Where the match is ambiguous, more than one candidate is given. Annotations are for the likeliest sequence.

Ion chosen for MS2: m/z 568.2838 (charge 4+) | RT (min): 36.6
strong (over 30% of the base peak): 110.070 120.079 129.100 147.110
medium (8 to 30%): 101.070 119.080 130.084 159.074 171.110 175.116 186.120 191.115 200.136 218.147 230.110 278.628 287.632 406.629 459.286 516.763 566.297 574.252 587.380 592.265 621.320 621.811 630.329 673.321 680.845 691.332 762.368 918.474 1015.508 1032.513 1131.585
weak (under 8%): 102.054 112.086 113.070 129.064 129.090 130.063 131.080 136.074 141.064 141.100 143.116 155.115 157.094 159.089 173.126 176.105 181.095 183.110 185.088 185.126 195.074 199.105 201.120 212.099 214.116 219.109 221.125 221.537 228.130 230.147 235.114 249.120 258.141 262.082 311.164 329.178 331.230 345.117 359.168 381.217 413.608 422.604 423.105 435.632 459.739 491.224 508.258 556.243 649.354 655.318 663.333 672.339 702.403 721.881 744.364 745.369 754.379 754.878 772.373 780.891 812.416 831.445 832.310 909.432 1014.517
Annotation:
101.07	imm. Q
102.05	imm. E
120.08	imm. F
129.06	int GA
129.10	y1-H2O
130.08	y1-NH3
143.12	int VA-CO
147.11	y1
171.11	int VA
185.13	int AL
186.12	int KG
191.12	int AF-CO
200.14	y2-H2O
201.12	y2-NH3
212.10	int TQ-H2O
214.12	int VN
218.15	y2
219.11	int AF
221.13	int FT-CO
228.13	int QV
230.11	int TQ
230.15	b2
249.12	int FT
262.08	int TC[+57.0215]
287.63	b5-H2O++
311.16	int TQV-H2O
329.18	int TQV
331.23	y3
459.29	y5
459.74	y9++
491.22	b4
516.76	y10++
566.30	y11++
574.25	b5-H2O
587.38	y6
592.27	b5
621.32	y12-H2O++
621.81	y12-NH3++
630.33	y12++
672.34	y13-NH3++
673.32	b6-H2O
680.85	y13++
691.33	b6
702.40	y7
744.36	b7-H2O
745.37	y14-H2O++
754.38	y14++
754.88	y14++ 13C
762.37	b7
780.89	y15-H2O++
831.45	y8
909.43	b8
918.47	y9
1014.52	y10-H2O
1032.51	y10
1131.59	y11
Interpretation: KTC[+57.0215]TTVAFTQVNSEDKGALAK with an M+1 precursor - high, 90%
Modified residues: carbamidomethylation on C3
Calculated mass: 2268.1420 Da
Source protein: Large ribosomal subunit protein eL8 (RPL7A, P62424)
Residues: 197-217

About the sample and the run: Sample from Homo sapiens. The sample: material: liver tissue; method: LC-MS/MS, Q Exactive HF. Proteins were proteolysed with trypsin. Which fragmentation method? HCD.